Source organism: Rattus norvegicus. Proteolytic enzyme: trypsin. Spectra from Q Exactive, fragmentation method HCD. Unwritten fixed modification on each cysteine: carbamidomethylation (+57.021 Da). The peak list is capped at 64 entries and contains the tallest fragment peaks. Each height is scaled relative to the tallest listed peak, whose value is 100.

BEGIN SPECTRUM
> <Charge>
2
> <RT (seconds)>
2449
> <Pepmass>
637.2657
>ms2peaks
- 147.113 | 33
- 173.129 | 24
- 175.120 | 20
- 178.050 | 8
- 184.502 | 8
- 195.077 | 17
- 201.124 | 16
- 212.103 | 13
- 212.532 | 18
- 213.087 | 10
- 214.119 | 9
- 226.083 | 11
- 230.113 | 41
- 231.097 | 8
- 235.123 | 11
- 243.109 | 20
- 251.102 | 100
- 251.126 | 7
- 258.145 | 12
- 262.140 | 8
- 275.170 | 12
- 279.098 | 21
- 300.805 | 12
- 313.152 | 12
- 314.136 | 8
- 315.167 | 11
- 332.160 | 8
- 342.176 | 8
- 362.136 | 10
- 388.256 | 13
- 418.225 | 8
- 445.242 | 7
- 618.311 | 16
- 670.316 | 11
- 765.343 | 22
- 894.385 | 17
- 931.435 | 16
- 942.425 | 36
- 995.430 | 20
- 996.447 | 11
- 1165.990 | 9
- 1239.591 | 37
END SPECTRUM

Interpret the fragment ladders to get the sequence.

The uncharged mass of the precursor at m/z 637.2657 (2+) is 1272.517 Da.

Stepping through the y ions from the C-terminus, beginning from water plus a proton (19.018):
y1 147.113: +128.095 = K
y2 275.170: +128.057 = Q
y3 388.256: +113.086 = L/I
y5 618.311: +230.055 = perhaps D + D
y6 765.343: +147.032 = M(+15.99)
y7 894.385: +129.042 = E
y8 995.430: +101.045 = T
Whole peptide (MH+) minus the last y ion: 278.09 = a mass that would fit D + Y, or F + M, or M + M(+15.99)

From these steps alone: (278.09 Da)TEM(+15.99)(230.055 Da)LQK. Any L could be I.

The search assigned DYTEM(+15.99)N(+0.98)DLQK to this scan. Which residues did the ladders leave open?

278.09: DY, 278.090 by calculation
230.055: N(+0.98)D, 230.054 by calculation
The peptide's calculated mass is 1272.518 Da.

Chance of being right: 95%
Labelled peaks:
  147.113 y1
  251.102 a2
  258.145 y2-NH3
  275.170 y2
  279.098 b2
  362.136 b3-H2O
  388.256 y3
  618.311 y5
  765.343 y6
  894.385 y7
  931.435 y8-CH4SO
  995.430 y8